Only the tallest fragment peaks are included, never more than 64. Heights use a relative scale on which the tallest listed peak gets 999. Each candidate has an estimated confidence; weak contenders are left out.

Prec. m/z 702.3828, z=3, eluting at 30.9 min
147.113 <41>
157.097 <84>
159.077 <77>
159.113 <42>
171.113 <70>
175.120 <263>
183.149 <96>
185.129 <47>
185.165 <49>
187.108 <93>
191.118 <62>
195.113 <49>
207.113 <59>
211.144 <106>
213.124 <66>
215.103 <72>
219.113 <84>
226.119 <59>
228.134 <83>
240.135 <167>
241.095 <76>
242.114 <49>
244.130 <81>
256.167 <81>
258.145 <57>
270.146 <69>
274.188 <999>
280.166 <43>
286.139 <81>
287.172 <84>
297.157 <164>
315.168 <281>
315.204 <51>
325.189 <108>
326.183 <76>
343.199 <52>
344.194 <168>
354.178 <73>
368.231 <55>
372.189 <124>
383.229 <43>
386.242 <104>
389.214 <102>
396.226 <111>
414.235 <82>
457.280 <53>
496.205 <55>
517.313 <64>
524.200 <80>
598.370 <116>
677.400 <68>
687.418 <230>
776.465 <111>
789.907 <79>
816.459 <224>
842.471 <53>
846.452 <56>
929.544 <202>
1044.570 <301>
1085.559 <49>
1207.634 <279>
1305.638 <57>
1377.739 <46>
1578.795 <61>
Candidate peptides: {"ASVGVIGGSGLYDIEGLKDVR": "99%"}
Modified residues: none
Chemical formula: C92H153N25O31
Theoretical neutral mass: 2104.1164 Da
Precursor mass error: +4.8 ppm
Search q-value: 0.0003
Source protein: S-methyl-5'-thioadenosine phosphorylase (mtnP, A0A0K2GHH8)
Protein's organism: Nitrospira moscoviensis
Interpreted peaks: 157.097 -> int(VG) | 159.077 -> b2 | 159.113 -> int(SV-CO) | 171.113 -> int(IG) | 175.120 -> y1 | 187.108 -> int(SV) | 195.113 -> y3^2+ | 215.103 -> int(DV) | 228.134 -> int(IGG) | 240.135 -> b3-H2O | 244.130 -> int(KD) | 256.167 -> int(VGV) | 258.145 -> b3 | 274.188 -> y2 | 287.172 -> a4 | 297.157 -> b4-H2O | 315.168 -> b4 | 343.199 -> int(KDV) | 372.189 -> y3-NH3 | 386.242 -> a5 | 389.214 -> y3 | 396.226 -> b5-H2O | 414.235 -> b5 | 517.313 -> y4 | 687.418 -> y6 | 789.907 -> y15^2+ | 816.459 -> y7 | 846.452 -> y16^2+ | 929.544 -> y8 | 1044.570 -> y9 | 1207.634 -> y10 | 1377.739 -> y12

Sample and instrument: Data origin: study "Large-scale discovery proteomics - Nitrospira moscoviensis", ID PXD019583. The specimen is from Nitrospira moscoviensis. Sample conditions: strain: M-1; genome: NZ_CP011801.1; material: cells; medium: NOB mineral salts medium with nitrite; setting: membrane bioreactor, steady state; extract: membrane protein fraction (DDM solubilised). Enzymatic digestion was performed using trypsin. Acquired on Q Exactive.